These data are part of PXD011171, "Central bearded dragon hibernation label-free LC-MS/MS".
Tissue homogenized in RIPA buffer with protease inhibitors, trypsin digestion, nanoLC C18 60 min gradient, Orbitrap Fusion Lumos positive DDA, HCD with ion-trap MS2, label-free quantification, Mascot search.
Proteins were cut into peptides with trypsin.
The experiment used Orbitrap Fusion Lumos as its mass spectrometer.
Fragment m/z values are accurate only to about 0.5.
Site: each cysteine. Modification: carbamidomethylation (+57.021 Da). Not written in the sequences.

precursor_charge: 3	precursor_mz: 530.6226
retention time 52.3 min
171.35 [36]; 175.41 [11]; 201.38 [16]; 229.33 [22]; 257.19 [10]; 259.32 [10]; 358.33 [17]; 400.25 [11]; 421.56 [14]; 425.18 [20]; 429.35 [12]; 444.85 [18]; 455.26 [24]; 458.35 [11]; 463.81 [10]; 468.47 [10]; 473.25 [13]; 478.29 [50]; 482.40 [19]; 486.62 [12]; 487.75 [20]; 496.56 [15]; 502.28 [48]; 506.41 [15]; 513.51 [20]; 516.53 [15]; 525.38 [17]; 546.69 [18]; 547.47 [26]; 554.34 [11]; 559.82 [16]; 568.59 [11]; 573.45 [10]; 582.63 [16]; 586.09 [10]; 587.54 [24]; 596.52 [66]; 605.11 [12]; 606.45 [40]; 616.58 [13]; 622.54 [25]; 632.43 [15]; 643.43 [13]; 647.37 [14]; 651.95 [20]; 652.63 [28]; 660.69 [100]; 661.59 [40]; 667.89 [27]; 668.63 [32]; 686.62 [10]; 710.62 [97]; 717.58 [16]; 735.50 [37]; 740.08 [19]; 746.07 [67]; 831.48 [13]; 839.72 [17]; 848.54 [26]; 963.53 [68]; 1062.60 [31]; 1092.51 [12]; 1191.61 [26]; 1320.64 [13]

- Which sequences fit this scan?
  VAVEEVDLEGKFVR
P(correct): 99%

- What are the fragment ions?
  257.19	y2-NH3
482.40	y8++
587.54	y10-H2O++
596.52	y10++
606.45	y5
651.95	y11-H2O++
660.69	y11++
710.62	y12++
735.50	y6
746.07	y13++
831.48	y7-NH3
848.54	y7
963.53	y8
1062.60	y9
1191.61	y10
1320.64	y11